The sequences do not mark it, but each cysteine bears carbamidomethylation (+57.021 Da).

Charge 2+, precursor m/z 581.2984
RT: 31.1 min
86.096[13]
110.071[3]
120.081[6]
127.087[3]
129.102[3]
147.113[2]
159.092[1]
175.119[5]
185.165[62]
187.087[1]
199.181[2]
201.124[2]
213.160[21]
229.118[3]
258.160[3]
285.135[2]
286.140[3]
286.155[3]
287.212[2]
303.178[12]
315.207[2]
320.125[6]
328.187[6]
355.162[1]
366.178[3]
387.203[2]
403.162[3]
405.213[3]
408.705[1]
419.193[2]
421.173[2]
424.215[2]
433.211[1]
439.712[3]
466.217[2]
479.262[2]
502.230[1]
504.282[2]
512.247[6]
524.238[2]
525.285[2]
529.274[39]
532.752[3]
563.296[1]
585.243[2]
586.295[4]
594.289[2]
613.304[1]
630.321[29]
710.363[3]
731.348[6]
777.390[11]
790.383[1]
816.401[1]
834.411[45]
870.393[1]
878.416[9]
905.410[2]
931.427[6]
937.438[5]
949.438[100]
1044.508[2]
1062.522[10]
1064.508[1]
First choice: VLDGFTPEQR, 99%
Modifications: none
Monoisotopic mass: 1160.5826 Da
Share of listed intensity explained: 81%
Bonds covered: 8 of 9
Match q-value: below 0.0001
Precursor neutral mass: 1160.582 Da
Identified fragments: 86.096 L/I immonium, 120.081 F immonium, 175.119 y(1), 185.165 a(2), 201.124 internal-LD-CO, 213.160 b(2), 229.118 internal-LD, 286.140 internal-LDG, 286.155 y(2)-NH3, 303.178 y(2), 320.125 internal-DGF, 328.187 b(3), 355.162 internal-PEQ, 408.705 y(7)-H2O++, 421.173 internal-DGFT, 433.211 internal-LDGF, 466.217 y(8)-H2O++, 512.247 y(4)-NH3, 529.274 y(4), 630.321 y(5), 777.390 y(6), 816.401 y(7)-H2O, 834.411 y(7), 931.427 y(8)-H2O, 949.438 y(8), 1044.508 y(9)-H2O, 1062.522 y(9)
Probable second peptide in the scan: VWFHDANFK/2 at m/z 582.28, with 147.113 y(1), 479.262 y(4), 594.289 y(5), 731.348 y(6), 870.393 b(7), 878.416 y(7)

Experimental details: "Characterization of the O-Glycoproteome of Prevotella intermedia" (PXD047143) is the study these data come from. The origin of the sample is Prevotella intermedia ATCC 25611 = DSM 20706. Cells lysed and fractionated; SDS-PAGE into 12 gel segments, in-gel trypsin digestion; Dionex UHPLC with Orbitrap Fusion Lumos, FAIMS, HCD/CID/ETD/EThcD. The sample: strain: ATCC 25611. Peptides were produced with trypsin as the protease. Instrument | Orbitrap Fusion Lumos.